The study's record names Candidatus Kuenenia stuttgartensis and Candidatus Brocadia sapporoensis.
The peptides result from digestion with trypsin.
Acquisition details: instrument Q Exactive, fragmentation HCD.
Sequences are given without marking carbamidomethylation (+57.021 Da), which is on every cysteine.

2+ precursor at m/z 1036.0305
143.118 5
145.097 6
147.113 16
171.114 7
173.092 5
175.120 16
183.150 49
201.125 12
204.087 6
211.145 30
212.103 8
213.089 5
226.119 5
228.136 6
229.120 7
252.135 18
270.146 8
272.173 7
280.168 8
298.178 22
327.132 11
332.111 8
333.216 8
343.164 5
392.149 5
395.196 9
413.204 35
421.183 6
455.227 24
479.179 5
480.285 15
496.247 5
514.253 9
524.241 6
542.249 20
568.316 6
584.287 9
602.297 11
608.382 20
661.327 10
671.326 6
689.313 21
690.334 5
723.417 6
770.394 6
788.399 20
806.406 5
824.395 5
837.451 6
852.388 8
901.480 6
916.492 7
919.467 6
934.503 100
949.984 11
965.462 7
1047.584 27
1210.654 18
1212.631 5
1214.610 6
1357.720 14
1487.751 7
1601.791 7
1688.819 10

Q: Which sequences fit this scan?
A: ATPLSDEFYLPNDKFSVK
Estimated confidence: 0.99

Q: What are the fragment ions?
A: 145.097 a2; 147.113 y1; 173.092 b2; 252.135 b3-H2O; 270.146 b3; 280.168 internal-PLS-H2O; 298.178 internal-PLS; 327.132 internal-PND; 332.111 internal-SDE; 333.216 y3; 392.149 internal-DEF; 413.204 internal-PLSD; 455.227 internal-PNDK; 479.179 internal-SDEF; 480.285 y4; 542.249 internal-PLSDE; 602.297 internal-PNDKF; 608.382 y5; 689.313 internal-PLSDEF; 837.451 y7; 916.492 y8-H2O; 934.503 y8; 949.984 y16 2+; 1047.584 y9; 1210.654 y10; 1357.720 y11; 1601.791 y13; 1688.819 y14

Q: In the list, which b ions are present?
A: b2 and b3.

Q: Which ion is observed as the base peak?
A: m/z 934.503 is due to y8, that is, the last 8 residues (PNDKFSVK), charge 1+.

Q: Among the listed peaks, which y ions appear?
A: y1, y3, y4, y5, y7, y8, y9, y10, y11, y13, y14 and y16.

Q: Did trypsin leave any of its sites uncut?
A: Yes, 1: after K14.